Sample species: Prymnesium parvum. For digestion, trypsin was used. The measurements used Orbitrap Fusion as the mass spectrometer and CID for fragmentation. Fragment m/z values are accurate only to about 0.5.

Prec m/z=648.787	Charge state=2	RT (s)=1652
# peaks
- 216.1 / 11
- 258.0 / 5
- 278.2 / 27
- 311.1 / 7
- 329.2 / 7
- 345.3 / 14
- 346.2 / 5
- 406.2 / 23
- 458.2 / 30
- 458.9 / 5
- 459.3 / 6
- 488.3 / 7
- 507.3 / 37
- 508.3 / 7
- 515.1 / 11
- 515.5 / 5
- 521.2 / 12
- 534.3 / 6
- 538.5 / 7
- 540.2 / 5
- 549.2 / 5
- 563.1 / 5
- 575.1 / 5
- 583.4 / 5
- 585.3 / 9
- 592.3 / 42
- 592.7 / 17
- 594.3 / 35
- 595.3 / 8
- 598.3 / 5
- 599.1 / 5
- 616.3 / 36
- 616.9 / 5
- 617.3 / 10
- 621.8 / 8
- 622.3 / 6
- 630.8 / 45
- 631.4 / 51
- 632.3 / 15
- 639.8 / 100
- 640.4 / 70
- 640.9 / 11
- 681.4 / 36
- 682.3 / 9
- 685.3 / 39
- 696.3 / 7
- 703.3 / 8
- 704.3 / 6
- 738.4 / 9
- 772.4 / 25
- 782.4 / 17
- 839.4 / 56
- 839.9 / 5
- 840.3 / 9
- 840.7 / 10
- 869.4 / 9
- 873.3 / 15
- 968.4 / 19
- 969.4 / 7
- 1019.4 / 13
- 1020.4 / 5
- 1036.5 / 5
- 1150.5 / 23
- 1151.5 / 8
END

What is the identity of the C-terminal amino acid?
K = lysine.

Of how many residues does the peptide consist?
It contains 12 residues.

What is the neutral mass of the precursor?
Multiplying (m/z − 1.00728) by 2 gives a neutral mass of 1295.559 Da.

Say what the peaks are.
{"prec-H2O++": 639.8, "y(8)": 839.4, "y(11)++": 592.3, "b(7)-H2O": 685.3, "y(4)": 507.3, "b(6)": 616.3, "y(6)": 681.4, "y(5)": 594.3, "b(4)": 458.2, "y(2)": 278.2, "b(8)-H2O": 772.4, "y(3)": 406.2, "b(11)": 1150.5, "y(9)": 968.4, "y(7)": 782.4, "b(9)-H2O": 873.3, "b(10)": 1019.4, "b(5)": 515.1, "y(6) isotope": 682.3, "b(11) isotope": 1151.5, "b(7)": 703.3, "y(5) isotope": 595.3, "y(9) isotope": 969.4, "y(4) isotope": 508.3, "b(3)": 329.2, "b(3)-H2O": 311.1, "b(10) isotope": 1020.4, "b(6)-H2O": 598.3}

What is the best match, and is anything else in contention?
(+42.01)-ASQEGTSSTQMK
ID confidence: firm, 99%

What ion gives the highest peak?
The peak at m/z 639.8 is assigned to prec-H2O++, which represents the whole peptide after loss of water.